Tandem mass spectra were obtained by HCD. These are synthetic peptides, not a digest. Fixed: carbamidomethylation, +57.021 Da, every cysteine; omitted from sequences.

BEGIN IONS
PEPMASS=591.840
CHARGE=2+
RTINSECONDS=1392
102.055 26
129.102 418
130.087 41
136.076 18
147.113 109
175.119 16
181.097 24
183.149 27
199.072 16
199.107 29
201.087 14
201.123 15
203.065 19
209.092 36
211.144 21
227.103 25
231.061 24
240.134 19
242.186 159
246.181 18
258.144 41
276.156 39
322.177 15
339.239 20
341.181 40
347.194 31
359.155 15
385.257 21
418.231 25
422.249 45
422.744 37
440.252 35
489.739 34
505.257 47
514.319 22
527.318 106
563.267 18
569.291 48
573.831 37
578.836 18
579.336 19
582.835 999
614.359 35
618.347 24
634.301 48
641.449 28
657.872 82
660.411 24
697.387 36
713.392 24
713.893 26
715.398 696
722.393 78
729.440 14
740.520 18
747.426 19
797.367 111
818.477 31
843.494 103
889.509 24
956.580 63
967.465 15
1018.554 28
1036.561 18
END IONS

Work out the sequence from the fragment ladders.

A neutral mass of 1181.665 Da follows from the precursor at m/z 591.840 with charge 2+.

y ladder as read from the C-terminus, with water plus a proton (19.018) as the base:
y1 147.113: +128.095 = K
y2 276.156: +129.043 = E
y3 347.194: +71.038 = A
y4 418.231: +71.037 = A
y5 505.257: +87.026 = S
y6 618.347: +113.090 = L/I
y7 715.398: +97.051 = P
y8 843.494: +128.096 = K
y9 956.580: +113.086 = L/I
From the final y ion to the full peptide (MH+): 226.09 = a gap (could be E + P, in either order)

Start at 1.007 (a proton) and follow the b series from the N-terminus:
b2 227.103: +226.096 = a gap (could be E + P, in either order)
b(n) 1036.561: +809.458 = a gap (residues unknown)
What remains between the final b ion and the whole peptide (MH+, less water)? 128.10 = K

Partial sequence: <gap 226.096>LKPLSAAEK. Any L could be I.

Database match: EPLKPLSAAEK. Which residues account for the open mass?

226.096: EP, 226.095 by calculation
The whole peptide comes to 1181.666 Da, against 1181.665 measured.

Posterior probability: 0.99
Fragment matches: 582.835 [parent-18^2] | 715.398 [y7] | 129.102 [y1-18] | 242.186 [int(LK)] | 147.113 [y1] | 527.318 [y10^2] | 843.494 [y8] | 956.580 [y9] | 569.291 [int(PLSAAE)] | 505.257 [y5] | 422.249 [y8^2] | 130.087 [y1-17] | 258.144 [y2-18] | 276.156 [y2] | 697.387 [y7-18] | 209.092 [b2-18] | 440.252 [int(PLSAA)] | 347.194 [y3] | 818.477 [b8-18] | 199.107 [a2] | 1018.554 [b10-18] | 183.149 [int(PL-28)] | 102.055 [a1] | 227.103 [b2] | 418.231 [y4] | 660.411 [b6-18] | 618.347 [y6] | 889.509 [b9-18] | 211.144 [int(PL)] | 339.239 [int(PLK)] | 1036.561 [b10] | 359.155 [int(SAAE)] | 322.177 [b3-18] | 201.123 [int(LS)] | 201.087 [int(AE)]